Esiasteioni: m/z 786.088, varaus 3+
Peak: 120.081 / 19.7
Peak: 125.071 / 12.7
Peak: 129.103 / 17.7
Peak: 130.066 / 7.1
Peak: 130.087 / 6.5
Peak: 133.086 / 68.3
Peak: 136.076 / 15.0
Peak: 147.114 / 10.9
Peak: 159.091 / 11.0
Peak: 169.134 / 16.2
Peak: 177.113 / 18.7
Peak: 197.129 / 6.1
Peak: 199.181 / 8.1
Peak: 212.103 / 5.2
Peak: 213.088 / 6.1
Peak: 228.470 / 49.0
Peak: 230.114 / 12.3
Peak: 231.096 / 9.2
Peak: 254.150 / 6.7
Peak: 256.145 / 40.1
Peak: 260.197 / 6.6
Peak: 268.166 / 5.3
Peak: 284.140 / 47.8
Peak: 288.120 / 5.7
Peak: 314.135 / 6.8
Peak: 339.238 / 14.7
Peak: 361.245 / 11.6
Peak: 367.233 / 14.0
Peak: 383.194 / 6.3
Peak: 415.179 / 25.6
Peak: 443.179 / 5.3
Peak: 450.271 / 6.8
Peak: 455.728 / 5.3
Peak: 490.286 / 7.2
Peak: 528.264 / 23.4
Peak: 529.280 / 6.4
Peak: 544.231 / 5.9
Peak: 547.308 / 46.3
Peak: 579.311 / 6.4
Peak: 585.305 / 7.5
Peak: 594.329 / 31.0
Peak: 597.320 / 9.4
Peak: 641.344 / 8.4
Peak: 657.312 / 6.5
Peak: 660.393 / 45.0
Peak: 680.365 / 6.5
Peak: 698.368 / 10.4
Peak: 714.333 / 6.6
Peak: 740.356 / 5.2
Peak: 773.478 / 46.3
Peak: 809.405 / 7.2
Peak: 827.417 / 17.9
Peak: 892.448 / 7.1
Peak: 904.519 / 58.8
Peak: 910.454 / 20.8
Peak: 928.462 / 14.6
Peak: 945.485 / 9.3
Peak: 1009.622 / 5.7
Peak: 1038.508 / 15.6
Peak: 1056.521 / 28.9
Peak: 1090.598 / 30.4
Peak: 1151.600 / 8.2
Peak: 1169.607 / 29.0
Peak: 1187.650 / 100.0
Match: LGPVTETETQLPWMLIGETLK
ID confidence: 99%
Chemical formula: C107H174N24O33S; Theoretical neutral mass: 2355.2396 Da; Explained intensity: 76%; Species: Homo sapiens; Measured neutral mass: 2355.242 Da; Residues the ladder does not order: L1-P3, T5-E6
Identified fragments:
mz,ion
1187.65,y10
904.52,y8
284.14,int. PW
773.48,y7
547.31,y5
660.39,y6
256.15,int. PW-CO
594.33,y10 2+
1090.60,y9
1169.61,b11
1056.52,b10
415.18,int. PWM
528.26,int. LPWM
910.45,b9-H2O
827.42,b8
129.10,y1-H2O
169.13,int. PV-CO
1038.51,b10-H2O
339.24,a4
928.46,b9
367.23,b4
230.11,int. TQ
361.25,y3
159.09,immonium W
147.11,y1
698.37,b7
597.32,b6
231.10,int. TE
641.34,int. PWMLI
1151.60,b11-H2O
490.29,y4
809.41,b8-H2O
450.27,b5-H2O
254.15,int. GPV
260.20,y2
680.37,b7-H2O
130.09,y1-NH3
657.31,int. PVTETE
579.31,b6-H2O
213.09,int. TE-H2O
197.13,int. PV
288.12,int. GET
268.17,b3
212.10,int. TQ-H2O

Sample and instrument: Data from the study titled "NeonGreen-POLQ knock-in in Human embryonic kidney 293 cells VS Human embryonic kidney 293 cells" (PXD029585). Organism: Homo sapiens. The sample was digested using trypsin. Acquired on Orbitrap Exploris 480 with HCD.